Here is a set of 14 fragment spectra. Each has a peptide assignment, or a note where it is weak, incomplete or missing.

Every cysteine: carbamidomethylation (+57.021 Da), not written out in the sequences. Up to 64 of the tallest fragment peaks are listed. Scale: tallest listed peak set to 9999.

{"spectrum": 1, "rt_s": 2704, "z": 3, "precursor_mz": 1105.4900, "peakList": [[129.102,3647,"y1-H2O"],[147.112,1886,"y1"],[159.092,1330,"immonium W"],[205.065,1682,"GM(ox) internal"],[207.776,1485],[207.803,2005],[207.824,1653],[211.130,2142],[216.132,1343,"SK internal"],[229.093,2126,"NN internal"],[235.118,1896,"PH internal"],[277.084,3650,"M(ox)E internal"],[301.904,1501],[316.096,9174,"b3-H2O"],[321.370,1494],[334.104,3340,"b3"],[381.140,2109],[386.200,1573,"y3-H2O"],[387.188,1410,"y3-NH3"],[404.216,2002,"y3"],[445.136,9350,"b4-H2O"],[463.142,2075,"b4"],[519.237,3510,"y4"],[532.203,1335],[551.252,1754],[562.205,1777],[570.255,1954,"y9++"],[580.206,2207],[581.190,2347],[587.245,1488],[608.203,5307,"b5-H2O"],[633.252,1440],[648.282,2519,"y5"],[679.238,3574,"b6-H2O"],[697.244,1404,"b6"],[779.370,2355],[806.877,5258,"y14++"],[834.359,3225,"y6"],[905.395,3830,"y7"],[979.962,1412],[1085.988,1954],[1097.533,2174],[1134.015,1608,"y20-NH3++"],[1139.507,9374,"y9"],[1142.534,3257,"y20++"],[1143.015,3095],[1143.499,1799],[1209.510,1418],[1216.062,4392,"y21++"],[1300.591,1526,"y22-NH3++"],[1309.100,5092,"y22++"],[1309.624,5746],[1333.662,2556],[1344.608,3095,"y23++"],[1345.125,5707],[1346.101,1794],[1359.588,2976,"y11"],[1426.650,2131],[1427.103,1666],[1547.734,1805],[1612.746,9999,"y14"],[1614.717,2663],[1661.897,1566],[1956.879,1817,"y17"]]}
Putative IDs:
1. EGM(ox)EYAWFNNVESKPGVGYPHAWEDQEK picked at isotope +1 (99%)
Chemical formula: C149H205N37O48S; Calculated mass: 3312.4458 Da; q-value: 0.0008

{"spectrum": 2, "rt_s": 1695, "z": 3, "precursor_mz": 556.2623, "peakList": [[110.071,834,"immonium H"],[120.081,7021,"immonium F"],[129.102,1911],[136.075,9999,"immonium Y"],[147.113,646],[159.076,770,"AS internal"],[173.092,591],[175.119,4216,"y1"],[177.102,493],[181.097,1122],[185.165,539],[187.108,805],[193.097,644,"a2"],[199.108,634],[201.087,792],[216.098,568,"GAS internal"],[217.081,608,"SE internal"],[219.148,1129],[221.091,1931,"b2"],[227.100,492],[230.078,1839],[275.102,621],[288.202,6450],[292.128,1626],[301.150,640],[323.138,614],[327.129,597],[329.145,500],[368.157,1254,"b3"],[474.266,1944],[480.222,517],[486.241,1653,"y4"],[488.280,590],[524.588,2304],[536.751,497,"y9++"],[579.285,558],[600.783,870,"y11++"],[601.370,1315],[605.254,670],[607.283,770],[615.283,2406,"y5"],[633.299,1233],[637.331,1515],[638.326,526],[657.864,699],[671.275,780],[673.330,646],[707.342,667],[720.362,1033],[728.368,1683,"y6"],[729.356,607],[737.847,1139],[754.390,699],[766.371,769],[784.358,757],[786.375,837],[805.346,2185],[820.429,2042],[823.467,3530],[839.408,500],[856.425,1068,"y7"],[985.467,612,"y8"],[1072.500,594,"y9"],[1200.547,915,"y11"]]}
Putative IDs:
1. YGFVGASEQLESSHR (90%)
Chemical formula: C72H107N21O25; Calculated mass: 1665.7747 Da; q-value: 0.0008

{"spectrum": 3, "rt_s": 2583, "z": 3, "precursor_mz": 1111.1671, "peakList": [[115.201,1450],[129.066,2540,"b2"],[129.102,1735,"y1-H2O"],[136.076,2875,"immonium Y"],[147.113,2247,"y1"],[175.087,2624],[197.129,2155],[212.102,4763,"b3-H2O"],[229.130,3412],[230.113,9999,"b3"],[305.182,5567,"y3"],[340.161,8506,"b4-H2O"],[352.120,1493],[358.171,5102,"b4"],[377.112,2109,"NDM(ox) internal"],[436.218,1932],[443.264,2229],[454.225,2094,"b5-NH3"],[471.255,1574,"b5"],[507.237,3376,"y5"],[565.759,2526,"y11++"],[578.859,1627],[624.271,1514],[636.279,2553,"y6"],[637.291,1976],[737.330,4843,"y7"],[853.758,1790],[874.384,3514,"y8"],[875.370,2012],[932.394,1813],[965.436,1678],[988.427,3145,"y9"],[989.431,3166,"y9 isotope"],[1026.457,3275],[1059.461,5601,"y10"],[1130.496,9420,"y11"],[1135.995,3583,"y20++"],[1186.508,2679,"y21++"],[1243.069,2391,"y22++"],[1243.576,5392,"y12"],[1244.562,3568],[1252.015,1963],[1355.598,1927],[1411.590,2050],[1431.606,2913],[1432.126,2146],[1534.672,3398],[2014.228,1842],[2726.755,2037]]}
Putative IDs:
1. GATQINDM(ox)LTGYGQW(ox)EYQIAANHTESDGTK (65%)
2. none of these (35%)

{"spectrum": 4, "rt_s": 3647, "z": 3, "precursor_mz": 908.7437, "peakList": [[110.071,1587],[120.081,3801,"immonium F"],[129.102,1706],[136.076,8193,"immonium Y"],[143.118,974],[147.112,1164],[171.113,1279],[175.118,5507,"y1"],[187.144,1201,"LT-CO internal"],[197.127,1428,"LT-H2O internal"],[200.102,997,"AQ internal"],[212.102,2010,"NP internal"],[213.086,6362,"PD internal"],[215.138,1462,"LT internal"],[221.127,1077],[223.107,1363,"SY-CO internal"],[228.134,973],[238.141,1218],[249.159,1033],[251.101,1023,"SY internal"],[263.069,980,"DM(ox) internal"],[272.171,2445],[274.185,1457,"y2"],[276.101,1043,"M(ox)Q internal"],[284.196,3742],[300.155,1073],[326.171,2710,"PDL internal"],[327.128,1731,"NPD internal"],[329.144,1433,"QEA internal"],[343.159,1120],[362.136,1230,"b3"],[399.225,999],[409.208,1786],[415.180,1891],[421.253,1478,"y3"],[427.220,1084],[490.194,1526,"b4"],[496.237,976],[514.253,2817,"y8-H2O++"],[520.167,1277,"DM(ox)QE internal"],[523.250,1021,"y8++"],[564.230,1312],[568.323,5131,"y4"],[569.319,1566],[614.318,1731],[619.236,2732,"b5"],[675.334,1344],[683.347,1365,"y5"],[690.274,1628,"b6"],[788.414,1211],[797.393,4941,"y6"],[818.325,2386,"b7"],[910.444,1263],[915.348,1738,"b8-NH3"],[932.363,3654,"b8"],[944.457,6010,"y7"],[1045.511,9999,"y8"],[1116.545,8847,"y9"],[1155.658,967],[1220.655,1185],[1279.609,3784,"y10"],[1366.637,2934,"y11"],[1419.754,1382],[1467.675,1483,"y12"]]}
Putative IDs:
1. VDM(ox)QEAQNPDLTSYATFNDFFVR (99%)
Chemical formula: C120H174N30O41S; Calculated mass: 2723.2173 Da; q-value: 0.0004

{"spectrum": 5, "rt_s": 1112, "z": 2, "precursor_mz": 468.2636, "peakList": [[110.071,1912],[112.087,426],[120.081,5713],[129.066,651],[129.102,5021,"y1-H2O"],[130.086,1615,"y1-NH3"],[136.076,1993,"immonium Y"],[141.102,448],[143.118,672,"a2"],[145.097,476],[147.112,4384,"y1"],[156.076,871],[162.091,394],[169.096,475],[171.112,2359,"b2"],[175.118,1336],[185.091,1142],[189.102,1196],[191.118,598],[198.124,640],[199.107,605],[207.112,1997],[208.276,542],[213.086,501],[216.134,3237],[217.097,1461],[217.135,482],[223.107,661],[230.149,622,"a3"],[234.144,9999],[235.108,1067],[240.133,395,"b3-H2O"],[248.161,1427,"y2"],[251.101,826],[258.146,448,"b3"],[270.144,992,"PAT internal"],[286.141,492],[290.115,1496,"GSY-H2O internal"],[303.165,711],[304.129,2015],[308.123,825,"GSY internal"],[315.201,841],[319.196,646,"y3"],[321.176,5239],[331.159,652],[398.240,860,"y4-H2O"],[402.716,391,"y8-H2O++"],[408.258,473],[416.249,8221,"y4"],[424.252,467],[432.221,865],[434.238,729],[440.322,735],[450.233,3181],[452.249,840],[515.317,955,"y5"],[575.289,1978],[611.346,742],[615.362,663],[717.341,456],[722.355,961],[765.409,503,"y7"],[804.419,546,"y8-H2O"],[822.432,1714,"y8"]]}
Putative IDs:
1. IGSYVPATK (99%)
Chemical formula: C43H70N10O13; Calculated mass: 934.5124 Da; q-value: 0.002

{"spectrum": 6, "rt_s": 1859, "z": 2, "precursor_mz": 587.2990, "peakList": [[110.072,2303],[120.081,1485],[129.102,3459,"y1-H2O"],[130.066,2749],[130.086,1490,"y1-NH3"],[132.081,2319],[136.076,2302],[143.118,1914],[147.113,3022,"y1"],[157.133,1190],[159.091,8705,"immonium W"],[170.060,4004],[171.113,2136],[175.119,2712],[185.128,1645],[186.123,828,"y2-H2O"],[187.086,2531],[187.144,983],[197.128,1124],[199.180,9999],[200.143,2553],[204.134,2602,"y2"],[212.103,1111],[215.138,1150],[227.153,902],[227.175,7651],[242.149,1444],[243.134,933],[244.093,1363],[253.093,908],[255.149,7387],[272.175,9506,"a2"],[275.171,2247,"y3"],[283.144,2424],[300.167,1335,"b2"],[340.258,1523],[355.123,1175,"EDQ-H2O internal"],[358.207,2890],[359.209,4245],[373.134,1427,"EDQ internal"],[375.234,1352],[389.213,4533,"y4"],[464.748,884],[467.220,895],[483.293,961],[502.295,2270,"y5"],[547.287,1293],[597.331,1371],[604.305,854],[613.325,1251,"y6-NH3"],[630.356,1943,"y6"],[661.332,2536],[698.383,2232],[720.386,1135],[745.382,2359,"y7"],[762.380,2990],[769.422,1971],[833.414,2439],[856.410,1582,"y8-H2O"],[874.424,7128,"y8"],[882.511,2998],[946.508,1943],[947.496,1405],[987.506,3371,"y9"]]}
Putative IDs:
1. WLEDQINAGK (99%)
Chemical formula: C52H80N14O17; Calculated mass: 1172.5826 Da; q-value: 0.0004

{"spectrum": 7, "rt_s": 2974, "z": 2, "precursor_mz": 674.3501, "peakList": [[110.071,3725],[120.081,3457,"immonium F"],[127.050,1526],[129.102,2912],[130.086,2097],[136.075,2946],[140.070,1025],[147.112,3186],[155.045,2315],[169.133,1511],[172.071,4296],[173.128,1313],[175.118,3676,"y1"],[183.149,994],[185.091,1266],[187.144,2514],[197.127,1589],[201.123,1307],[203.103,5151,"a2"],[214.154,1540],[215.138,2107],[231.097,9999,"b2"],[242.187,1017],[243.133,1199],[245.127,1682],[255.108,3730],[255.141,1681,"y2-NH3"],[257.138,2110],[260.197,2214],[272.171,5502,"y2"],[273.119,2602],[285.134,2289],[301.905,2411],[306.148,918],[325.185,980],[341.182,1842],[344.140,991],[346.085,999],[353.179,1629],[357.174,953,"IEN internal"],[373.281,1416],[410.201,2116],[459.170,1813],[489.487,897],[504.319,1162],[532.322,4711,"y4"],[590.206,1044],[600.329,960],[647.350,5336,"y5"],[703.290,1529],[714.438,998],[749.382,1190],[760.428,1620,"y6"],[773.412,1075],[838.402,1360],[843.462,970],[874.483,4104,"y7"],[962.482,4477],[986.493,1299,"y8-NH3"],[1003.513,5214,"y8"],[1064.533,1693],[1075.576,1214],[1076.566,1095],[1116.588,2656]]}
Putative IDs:
1. TEIENLDFIPR picked at isotope +1 (99%)
Chemical formula: C60H95N15O20; Calculated mass: 1345.6878 Da; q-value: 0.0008

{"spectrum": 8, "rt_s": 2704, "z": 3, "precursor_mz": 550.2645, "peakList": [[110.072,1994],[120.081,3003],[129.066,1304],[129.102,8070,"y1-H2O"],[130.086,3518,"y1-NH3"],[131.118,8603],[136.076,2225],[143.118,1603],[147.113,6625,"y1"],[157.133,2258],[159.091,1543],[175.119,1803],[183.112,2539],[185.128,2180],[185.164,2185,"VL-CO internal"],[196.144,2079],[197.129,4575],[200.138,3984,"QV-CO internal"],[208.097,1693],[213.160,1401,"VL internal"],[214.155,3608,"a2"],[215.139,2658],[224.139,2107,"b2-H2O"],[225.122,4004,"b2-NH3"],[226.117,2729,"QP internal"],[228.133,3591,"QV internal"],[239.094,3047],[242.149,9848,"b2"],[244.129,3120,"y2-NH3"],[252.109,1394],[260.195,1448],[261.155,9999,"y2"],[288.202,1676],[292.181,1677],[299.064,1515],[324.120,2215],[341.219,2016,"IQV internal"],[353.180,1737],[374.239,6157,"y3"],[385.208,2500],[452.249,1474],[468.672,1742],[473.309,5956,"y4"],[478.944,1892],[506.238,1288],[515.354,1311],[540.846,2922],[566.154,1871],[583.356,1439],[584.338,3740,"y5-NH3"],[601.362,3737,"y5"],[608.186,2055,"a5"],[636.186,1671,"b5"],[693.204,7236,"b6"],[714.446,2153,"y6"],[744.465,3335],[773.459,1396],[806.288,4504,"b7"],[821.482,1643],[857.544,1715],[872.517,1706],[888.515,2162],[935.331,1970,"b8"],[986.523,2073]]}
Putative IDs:
1. LQPDEGIEIQVLNK, carrying an iron(III) ion in place of three protons (+52.911 Da) at an undetermined site (90%)

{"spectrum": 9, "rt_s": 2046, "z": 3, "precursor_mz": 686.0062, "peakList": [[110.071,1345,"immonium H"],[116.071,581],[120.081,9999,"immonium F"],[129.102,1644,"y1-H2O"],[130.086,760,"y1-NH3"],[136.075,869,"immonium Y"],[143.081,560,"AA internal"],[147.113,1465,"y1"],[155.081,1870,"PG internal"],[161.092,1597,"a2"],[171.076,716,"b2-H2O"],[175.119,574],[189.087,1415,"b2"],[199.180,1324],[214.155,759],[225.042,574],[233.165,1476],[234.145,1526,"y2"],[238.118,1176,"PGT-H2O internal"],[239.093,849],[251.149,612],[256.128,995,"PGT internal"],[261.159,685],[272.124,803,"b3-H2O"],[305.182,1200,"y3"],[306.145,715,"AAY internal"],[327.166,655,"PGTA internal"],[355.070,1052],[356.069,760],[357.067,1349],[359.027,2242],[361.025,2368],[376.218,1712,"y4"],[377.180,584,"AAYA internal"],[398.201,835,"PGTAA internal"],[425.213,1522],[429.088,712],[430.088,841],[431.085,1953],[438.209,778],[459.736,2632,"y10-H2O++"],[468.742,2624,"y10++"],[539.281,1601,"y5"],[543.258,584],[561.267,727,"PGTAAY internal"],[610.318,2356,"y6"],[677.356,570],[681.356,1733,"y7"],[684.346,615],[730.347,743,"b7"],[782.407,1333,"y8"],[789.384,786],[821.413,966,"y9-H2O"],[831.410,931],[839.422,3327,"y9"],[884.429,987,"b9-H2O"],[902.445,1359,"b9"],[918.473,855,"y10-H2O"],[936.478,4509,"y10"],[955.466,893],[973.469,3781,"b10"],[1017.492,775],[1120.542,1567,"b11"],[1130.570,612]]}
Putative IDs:
1. TSTFVGHTAAFPGTAAYAASK (90%)
Chemical formula: C93H138N24O29; Calculated mass: 2055.0062 Da; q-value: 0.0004

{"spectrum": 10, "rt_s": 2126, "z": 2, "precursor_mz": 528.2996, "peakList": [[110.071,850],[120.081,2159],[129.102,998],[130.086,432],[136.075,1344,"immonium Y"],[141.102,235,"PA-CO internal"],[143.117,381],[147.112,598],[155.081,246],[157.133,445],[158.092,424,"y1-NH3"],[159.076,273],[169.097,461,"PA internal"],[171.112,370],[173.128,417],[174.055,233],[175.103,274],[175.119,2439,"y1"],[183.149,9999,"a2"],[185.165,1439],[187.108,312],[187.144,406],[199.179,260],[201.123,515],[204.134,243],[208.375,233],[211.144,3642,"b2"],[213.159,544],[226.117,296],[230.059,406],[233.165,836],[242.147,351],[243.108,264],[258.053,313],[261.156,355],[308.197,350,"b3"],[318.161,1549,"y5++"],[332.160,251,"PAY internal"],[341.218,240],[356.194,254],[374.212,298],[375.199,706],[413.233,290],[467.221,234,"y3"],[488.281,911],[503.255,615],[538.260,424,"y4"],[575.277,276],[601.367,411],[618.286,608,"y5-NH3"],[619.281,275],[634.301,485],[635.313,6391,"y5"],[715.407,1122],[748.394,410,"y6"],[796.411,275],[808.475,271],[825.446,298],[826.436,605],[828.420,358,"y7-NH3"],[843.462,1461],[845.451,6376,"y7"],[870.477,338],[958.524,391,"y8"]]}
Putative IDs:
1. PLPLPAYER (99%)
Chemical formula: C50H78N12O13; Calculated mass: 1054.5811 Da; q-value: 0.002

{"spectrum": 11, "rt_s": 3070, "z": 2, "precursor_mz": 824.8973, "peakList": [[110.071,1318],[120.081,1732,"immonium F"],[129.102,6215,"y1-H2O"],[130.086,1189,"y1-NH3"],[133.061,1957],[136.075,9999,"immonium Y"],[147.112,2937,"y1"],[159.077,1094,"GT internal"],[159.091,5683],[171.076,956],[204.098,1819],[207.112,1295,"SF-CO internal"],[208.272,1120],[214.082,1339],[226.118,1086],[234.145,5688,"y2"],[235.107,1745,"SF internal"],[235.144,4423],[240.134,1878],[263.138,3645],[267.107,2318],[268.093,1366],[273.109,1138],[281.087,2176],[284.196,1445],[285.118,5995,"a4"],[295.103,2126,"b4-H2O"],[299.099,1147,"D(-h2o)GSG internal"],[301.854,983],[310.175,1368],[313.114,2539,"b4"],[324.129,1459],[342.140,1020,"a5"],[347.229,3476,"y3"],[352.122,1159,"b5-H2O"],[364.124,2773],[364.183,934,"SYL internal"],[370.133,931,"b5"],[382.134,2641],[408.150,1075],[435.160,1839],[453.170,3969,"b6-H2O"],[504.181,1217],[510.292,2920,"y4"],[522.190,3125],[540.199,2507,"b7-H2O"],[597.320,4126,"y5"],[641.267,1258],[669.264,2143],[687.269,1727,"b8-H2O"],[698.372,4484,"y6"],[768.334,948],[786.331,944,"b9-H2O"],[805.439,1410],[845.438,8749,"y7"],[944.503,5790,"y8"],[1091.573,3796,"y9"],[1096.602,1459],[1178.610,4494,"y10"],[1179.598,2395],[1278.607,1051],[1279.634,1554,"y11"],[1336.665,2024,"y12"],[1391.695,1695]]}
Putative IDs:
1. AD(-h2o)GSGTSFVFTSYLSK (65%)
2. ADGS(-h2o)GTSFVFTSYLSK (25%)
The peaks do not settle the modification site.

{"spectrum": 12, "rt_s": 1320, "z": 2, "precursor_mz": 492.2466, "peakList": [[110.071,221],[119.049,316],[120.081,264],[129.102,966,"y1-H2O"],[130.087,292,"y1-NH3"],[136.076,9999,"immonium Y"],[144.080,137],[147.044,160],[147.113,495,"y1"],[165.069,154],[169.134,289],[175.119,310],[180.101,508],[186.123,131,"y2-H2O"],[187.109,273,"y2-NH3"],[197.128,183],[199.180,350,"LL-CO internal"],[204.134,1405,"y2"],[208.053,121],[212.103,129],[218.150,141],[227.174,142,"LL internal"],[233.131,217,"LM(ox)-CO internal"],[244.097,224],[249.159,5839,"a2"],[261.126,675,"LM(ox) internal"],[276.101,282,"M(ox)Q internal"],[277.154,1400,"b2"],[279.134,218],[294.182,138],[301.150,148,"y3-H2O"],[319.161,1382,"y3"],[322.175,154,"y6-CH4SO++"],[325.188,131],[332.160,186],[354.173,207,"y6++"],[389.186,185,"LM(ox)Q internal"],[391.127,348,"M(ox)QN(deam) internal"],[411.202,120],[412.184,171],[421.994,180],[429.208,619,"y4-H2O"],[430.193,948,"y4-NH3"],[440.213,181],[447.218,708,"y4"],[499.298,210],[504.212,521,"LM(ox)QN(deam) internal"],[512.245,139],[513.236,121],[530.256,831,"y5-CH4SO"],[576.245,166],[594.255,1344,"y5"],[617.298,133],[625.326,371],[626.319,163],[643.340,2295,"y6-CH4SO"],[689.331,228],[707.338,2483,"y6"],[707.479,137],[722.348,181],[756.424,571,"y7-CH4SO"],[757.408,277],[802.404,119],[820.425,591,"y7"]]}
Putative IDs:
1. YLLM(ox)QN(deam)GK (99%)
Chemical formula: C43H70N10O14S; Calculated mass: 982.4794 Da; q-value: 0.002

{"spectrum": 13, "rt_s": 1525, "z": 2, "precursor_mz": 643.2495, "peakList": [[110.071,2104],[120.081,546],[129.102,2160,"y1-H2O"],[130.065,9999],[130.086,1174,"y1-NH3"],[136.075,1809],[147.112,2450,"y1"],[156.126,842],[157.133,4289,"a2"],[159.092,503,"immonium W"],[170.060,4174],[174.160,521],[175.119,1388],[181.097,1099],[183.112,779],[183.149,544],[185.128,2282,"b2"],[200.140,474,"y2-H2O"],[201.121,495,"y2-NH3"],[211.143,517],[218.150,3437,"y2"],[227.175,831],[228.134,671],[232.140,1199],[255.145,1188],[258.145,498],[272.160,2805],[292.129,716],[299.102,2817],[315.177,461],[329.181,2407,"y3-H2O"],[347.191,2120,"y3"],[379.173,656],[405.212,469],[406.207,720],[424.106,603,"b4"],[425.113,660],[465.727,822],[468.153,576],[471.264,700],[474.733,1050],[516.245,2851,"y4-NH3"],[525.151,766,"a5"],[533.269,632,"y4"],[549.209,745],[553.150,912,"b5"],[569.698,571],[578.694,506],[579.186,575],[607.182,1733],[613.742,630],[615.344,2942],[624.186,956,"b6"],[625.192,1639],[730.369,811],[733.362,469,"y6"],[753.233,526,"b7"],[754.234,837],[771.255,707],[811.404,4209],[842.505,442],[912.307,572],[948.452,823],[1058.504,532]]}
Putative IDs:
1. ALEGEAEWEAK with an iron(III) ion in place of three protons (+52.911 Da); the site is not settled (90%)

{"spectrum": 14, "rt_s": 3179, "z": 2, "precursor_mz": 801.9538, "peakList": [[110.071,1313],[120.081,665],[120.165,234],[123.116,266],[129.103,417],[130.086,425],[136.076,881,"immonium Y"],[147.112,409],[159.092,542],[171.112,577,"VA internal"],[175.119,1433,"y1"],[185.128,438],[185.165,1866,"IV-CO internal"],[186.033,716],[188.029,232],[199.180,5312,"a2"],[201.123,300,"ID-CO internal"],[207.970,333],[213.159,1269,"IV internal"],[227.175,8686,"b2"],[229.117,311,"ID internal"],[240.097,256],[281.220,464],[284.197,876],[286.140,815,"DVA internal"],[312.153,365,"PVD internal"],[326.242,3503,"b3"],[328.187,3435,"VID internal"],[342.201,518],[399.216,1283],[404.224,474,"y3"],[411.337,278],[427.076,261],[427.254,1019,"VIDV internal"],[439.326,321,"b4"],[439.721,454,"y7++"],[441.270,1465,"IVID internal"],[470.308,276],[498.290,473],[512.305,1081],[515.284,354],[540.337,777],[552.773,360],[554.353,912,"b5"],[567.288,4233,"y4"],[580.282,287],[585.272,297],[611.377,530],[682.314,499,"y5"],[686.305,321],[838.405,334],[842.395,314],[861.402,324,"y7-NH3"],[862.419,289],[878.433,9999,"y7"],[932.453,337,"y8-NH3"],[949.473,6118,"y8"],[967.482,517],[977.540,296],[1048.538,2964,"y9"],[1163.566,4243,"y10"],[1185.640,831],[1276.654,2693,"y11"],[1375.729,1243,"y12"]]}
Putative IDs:
1. LIVIDVAPVDYQTR picked at isotope +1 (99%)
Chemical formula: C73H120N18O22; Calculated mass: 1600.8825 Da; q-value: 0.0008

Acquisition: Proteins were digested with trypsin. Precursors were fragmented using HCD; instrument: Q Exactive.